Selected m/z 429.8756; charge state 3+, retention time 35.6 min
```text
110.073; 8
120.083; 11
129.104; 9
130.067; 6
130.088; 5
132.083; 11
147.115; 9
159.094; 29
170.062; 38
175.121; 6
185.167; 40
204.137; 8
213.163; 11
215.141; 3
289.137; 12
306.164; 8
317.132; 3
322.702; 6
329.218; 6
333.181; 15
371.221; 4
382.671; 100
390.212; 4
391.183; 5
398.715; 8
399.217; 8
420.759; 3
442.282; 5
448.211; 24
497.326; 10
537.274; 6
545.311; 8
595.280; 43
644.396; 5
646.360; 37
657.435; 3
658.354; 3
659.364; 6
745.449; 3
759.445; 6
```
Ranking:
1. GKFDFSSAESGR: 0.85
Modifications: none; Molecular formula: C55H82N16O20; Calculated mass: 1286.5891 Da; Mass error: +12.3 ppm; Matched intensity: 18%; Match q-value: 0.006; Source protein: DUF956 family protein (C122C_1460, A0A9Q3SWX7); Protein's organism: Leuconostoc gasicomitatum; Neutral mass: 1286.605 Da; Stretches of unproven order: G1-D4, S6-G11
Fragment annotation:
```text
110.073; 8 = unknown
120.083; 11 = imm. F
129.104; 9 = unknown
130.067; 6 = unknown
130.088; 5 = unknown
132.083; 11 = unknown
147.115; 9 = unknown
159.094; 29 = unknown
170.062; 38 = unknown
175.121; 6 = y1
185.167; 40 = unknown
204.137; 8 = unknown
213.163; 11 = unknown
215.141; 3 = unknown
289.137; 12 = b5-H2O++
306.164; 8 = unknown
317.132; 3 = unknown
322.702; 6 = unknown
329.218; 6 = unknown
333.181; 15 = unknown
371.221; 4 = unknown
382.671; 100 = unknown
390.212; 4 = unknown
391.183; 5 = unknown
398.715; 8 = unknown
399.217; 8 = unknown
420.759; 3 = unknown
442.282; 5 = unknown
448.211; 24 = b4
497.326; 10 = unknown
537.274; 6 = unknown
545.311; 8 = unknown
595.280; 43 = b5
644.396; 5 = unknown
646.360; 37 = unknown
657.435; 3 = unknown
658.354; 3 = unknown
659.364; 6 = unknown
745.449; 3 = unknown
759.445; 6 = unknown
```

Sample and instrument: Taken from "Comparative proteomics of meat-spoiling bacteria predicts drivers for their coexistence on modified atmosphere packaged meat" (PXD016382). Recorded for this sample: material: bacterial cells; medium: meat simulation medium; time: exponential growth phase. The digest was prepared with trypsin. Spectra were acquired by HCD fragmentation; the instrument was Q Exactive HF-X.